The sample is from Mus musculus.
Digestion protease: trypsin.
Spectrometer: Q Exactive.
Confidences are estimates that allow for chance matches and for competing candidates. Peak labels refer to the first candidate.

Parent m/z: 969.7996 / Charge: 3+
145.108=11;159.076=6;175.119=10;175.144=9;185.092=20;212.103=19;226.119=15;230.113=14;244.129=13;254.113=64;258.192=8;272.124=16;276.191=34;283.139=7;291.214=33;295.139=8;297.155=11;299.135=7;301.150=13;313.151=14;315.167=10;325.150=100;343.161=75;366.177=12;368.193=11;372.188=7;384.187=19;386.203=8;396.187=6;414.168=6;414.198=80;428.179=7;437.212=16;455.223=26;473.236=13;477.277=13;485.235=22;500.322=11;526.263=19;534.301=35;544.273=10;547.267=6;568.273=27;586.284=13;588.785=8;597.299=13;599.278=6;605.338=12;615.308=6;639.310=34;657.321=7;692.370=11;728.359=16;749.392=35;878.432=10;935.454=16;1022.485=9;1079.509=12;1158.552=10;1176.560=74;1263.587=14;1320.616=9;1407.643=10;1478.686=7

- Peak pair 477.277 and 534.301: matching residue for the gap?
  It works out to 57.024, which fits glycine (G) (residue mass 57.021).

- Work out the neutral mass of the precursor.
  2906.377 Da [(m/z − 1.00728) × 3].

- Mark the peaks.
  y1 at 291.214; y3 at 477.277; y4 at 534.301; y5 at 605.338; y6 at 692.370; y7 at 749.392; y8 at 878.432; y9 at 935.454; y10 at 1022.485; y11 at 1079.509; y12 at 1176.560; y12++ at 588.785; y13 at 1263.587; y14 at 1320.616; y15 at 1407.643; y16 at 1478.686; b2 at 185.092; b3 at 272.124; b4 at 343.161; b5 at 414.198; b6 at 485.235; b7 at 586.284; b8 at 657.321; b9 at 728.359; y12-H2O at 1158.552; b3-H2O at 254.113; b4-H2O at 325.150; b5-H2O at 396.187; b7-H2O at 568.273; b8-H2O at 639.310; a3 at 244.129; a4 at 315.167; a5 at 386.203; AS internal at 159.076; ASA-H2O internal at 212.103; ASA internal at 230.113; GSPG internal at 299.135; ASAA internal at 301.150; PGSGE internal at 428.179; intact tag at 145.108

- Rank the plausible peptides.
  (ac)-AASAAATAAASAATAASAASGSPGSGEGSAGGEK(itraq4)
Confidence: 90%

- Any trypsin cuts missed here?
  It has none.